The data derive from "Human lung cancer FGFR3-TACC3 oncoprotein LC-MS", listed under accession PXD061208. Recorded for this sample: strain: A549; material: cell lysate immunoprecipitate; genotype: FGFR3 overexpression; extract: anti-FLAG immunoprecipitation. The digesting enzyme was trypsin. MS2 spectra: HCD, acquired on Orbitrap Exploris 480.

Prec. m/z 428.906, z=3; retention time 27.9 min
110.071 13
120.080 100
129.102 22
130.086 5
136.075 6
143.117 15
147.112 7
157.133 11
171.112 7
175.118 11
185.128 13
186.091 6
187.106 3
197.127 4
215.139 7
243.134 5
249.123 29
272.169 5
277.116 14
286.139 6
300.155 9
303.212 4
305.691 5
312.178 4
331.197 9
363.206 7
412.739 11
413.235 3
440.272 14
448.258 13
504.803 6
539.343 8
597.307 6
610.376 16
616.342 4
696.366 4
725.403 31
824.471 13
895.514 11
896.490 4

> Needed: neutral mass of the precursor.
The neutral mass is 1283.696 Da, from (m/z − 1.00728) × 3.

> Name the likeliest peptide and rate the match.
- FELAVDAVHRK (prob. 0.99)

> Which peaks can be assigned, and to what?
147.112 (y1), 303.212 (y2), 440.272 (y3), 539.343 (y4), 610.376 (y5), 305.691 (y5^2+), 725.403 (y6), 363.206 (y6^2+), 824.471 (y7), 412.739 (y7^2+), 895.514 (y8), 448.258 (y8^2+), 504.803 (y9^2+), 277.116 (b2), 129.102 (y1-H2O), 130.086 (y1-NH3), 249.123 (a2), 143.117 (internal-AV-CO), 157.133 (internal-LA-CO), 171.112 (internal-AV), 185.128 (internal-LA), 215.139 (internal-EL-CO), 243.134 (internal-EL), 286.139 (internal-AVD), 110.071 (immonium H), 120.080 (immonium F)

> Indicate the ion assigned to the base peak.
m/z 120.080 is identified as immonium F, representing the immonium ion of phenylalanine.